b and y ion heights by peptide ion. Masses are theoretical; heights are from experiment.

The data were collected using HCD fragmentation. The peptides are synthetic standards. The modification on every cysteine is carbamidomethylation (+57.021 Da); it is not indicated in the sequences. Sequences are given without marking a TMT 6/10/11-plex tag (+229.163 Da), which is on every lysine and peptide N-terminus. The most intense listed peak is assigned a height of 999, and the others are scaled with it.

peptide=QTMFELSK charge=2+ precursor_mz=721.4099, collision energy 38
358.229 = 999 (b_1)
376.276 = 539 (y_1)
459.276 = 599 (b_2)
463.308 = 659 (y_2)
576.392 = 509 (y_3)
590.317 = 470 (b_3)
705.434 = 250 (y_4)
737.385 = 310 (b_4)
852.503 = 240 (y_5)
866.428 = 509 (b_5)
979.512 = 160 (b_6)
983.543 = 130 (y_6)
1066.544 = 80 (b_7)
1084.591 = 210 (y_7)

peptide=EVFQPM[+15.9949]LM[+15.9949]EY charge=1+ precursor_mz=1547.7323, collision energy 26
359.213 = 60 (b_1)
458.159 = 10 (y_3)
458.281 = 80 (b_2)
571.243 = 20 (y_4)
605.350 = 170 (b_3)
733.408 = 999 (b_4)
815.331 = 340 (y_6)
830.461 = 50 (b_5)
943.390 = 40 (y_7)
977.496 = 120 (b_6)
1090.580 = 180 (b_7)
1189.527 = 20 (y_9)
1237.616 = 80 (b_8)
1366.658 = 110 (b_9)

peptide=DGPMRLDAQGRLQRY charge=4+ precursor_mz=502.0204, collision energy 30
345.197 = 428 (b_1)
402.219 = 285 (b_2)
496.275 = 571 (y_8++)
507.766 = 571 (b_7++)
553.789 = 143 (y_9++)
554.295 = 999 (y_14+++)
610.331 = 143 (y_10++)

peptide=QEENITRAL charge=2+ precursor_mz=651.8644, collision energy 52
132.102 = 210 (y_1)
203.139 = 120 (y_2)
358.229 = 989 (b_1)
359.240 = 280 (y_3)
460.288 = 230 (y_4)
487.271 = 999 (b_2)
573.372 = 40 (y_5)
616.314 = 789 (b_3)
687.415 = 80 (y_6)
730.357 = 859 (b_4)
816.457 = 80 (y_7)
843.441 = 40 (b_5)
944.489 = 40 (b_6)
945.500 = 30 (y_8)

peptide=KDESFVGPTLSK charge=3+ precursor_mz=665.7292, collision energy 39
294.218 = 30 (b_1++)
351.731 = 549 (b_2++)
376.276 = 370 (y_1)
387.750 = 110 (y_5++)
416.252 = 360 (b_3++)
459.768 = 699 (b_4++)
463.308 = 929 (y_2)
533.303 = 999 (b_5++)
576.392 = 420 (y_3)
582.845 = 350 (y_9++)
587.428 = 60 (b_1)
611.348 = 350 (b_7++)
677.440 = 270 (y_4)
702.455 = 110 (b_2)
710.398 = 70 (b_9++)
774.492 = 250 (y_5)
831.514 = 529 (y_6)
918.530 = 100 (b_4)
930.582 = 80 (y_7)
1065.598 = 150 (b_5)
1077.651 = 10 (y_8)
1164.683 = 80 (y_9)
1221.688 = 60 (b_7)

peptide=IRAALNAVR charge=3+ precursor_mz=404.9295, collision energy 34
175.119 = 999 (y_1)
250.181 = 294 (b_2++)
274.187 = 59 (y_2)
343.254 = 176 (b_1)
345.224 = 176 (y_3)
377.760 = 118 (b_5++)
434.782 = 823 (b_6++)
435.767 = 59 (y_8++)
459.267 = 588 (y_4)
470.301 = 764 (b_7++)
519.835 = 294 (b_8++)
572.352 = 235 (y_5)
643.389 = 118 (y_6)
714.426 = 118 (y_7)
868.557 = 59 (b_6)

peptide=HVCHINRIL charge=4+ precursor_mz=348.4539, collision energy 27
132.102 = 70 (y_1)
184.118 = 260 (b_1++)
233.652 = 20 (b_2++)
245.186 = 20 (y_2)
255.134 = 150 (b_4+++)
258.169 = 20 (y_4++)
313.668 = 110 (b_3++)
314.711 = 50 (y_5++)
330.843 = 40 (b_6+++)
342.196 = 20 (y_8+++)
367.229 = 470 (b_1)
382.197 = 320 (b_4++)
382.877 = 350 (b_7+++)
383.240 = 70 (y_6++)
401.287 = 160 (y_3)
420.571 = 10 (b_8+++)
438.739 = 40 (b_5++)
463.255 = 210 (y_7++)
466.298 = 270 (b_2)
495.761 = 40 (b_6++)
512.790 = 100 (y_8++)
515.330 = 999 (y_4)
573.811 = 20 (b_7++)
626.328 = 450 (b_3)
628.414 = 260 (y_5)
763.387 = 20 (b_4)
765.473 = 60 (y_6)